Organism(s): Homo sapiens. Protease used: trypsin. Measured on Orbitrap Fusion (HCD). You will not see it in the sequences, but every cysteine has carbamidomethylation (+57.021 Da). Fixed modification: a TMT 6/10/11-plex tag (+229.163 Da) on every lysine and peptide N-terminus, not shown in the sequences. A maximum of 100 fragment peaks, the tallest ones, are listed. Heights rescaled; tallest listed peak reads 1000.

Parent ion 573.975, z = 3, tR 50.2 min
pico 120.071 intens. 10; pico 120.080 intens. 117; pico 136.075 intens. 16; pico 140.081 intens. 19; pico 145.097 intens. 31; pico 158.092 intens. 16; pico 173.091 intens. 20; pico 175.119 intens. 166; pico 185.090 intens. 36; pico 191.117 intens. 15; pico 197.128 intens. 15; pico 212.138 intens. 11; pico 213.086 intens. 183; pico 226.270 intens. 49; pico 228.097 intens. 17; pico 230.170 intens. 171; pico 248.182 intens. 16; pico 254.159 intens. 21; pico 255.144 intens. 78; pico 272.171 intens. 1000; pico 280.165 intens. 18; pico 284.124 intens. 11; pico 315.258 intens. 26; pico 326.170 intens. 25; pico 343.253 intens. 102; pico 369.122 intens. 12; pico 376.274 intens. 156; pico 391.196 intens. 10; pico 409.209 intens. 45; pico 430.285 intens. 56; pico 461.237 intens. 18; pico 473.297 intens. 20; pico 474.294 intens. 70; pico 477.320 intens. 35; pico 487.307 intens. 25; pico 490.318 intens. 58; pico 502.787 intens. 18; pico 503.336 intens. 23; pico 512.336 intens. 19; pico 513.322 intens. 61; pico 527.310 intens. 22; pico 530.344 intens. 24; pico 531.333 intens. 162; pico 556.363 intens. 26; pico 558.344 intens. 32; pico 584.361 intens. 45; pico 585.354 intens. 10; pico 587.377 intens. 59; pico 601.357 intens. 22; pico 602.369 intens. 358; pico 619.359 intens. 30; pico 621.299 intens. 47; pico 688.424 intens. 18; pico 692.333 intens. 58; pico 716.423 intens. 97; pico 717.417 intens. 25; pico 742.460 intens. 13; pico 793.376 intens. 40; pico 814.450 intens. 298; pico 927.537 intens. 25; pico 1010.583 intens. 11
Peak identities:
* 175.12 = y1 +R
* 272.17 = y2 +P
* 621.30 = y5 +FSD
* 692.33 = y6 +A
* 793.38 = y7 +T
* 343.25 = b1 +L
* 430.29 = b2 +S
* 531.33 = b3 +T
* 602.37 = b4 +A
* 814.45 = b6 +PD
* 927.54 = b7 +L
* 158.09 = y1-17
* 254.16 = y2-18
* 255.14 = y2-17
* 513.32 = b3-18
* 584.36 = b4-18
* 315.26 = a1
* 503.34 = a3
* 145.10 = int TA-28
* 173.09 = int TA
* 185.09 = int PD-28
* 213.09 = int PD
* 284.12 = int APD
* 326.17 = int PDL
* 120.08 = imm F
* 230.17 = cleaved tag
First choice: LSTAPDLTAFSDPR
Certainty: 0.99
Molecular formula: C73[13C]4H123N18[15N]O25; Theoretical neutral mass: 1718.9042 Da; Intensity explained: 75%; Bonds covered: 10 of 13; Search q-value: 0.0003; Protein match: Runt-related transcription factor 1 (RUNX1, Q01196); Protein positions: 294-307; Order taken from the database: P5-D6, F10-D12